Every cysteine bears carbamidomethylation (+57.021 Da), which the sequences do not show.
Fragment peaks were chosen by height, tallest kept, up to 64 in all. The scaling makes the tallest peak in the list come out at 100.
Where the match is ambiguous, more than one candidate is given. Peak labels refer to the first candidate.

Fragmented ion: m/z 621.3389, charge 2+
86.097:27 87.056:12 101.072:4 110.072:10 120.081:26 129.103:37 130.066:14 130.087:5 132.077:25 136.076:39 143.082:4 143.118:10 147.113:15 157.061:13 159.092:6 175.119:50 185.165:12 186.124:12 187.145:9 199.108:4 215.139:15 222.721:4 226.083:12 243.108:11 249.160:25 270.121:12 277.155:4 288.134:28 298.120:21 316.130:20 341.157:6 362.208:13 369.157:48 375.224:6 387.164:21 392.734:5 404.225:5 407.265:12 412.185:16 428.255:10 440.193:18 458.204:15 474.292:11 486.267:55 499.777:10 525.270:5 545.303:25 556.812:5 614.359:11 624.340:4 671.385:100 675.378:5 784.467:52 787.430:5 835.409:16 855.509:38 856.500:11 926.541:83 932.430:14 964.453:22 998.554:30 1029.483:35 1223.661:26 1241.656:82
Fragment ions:
86.097: Imm-L/I
143.082: internal AA
159.092: Imm-W
175.119: y1
186.124: internal GK
288.134: a2
298.120: b2-H2O
316.130: b2
369.157: b3-H2O
387.164: b3
392.734: y7++
428.255: y8++
440.193: b4-H2O
458.204: b4
486.267: y4
525.270: b10-H2O++
556.812: y10++
614.359: y5
671.385: y6
784.467: y7
855.509: y8
926.541: y9
1241.656: p
First choice: EWAALGKPVDR
Confidence: probable
Chemical formula: C56H88N16O16
Theoretical neutral mass: 1240.6564 Da
Precursor error: +5.5 ppm
Matched intensity: 55%
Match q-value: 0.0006
Organism: Verticillium dahliae

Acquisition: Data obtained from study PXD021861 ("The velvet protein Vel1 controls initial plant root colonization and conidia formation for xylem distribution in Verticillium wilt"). The sample was prepared from Verticillium dahliae JR2. Sample details: strain: JR2; material: mycelium; medium: potato dextrose medium; time: 72 h growth; extract: GFP-Trap affinity pull-down. Protease for the digest: trypsin. Instrument: Q Exactive HF. Peaks come from MaxQuant's processed lists, in which most multiply charged fragments are given as 1+.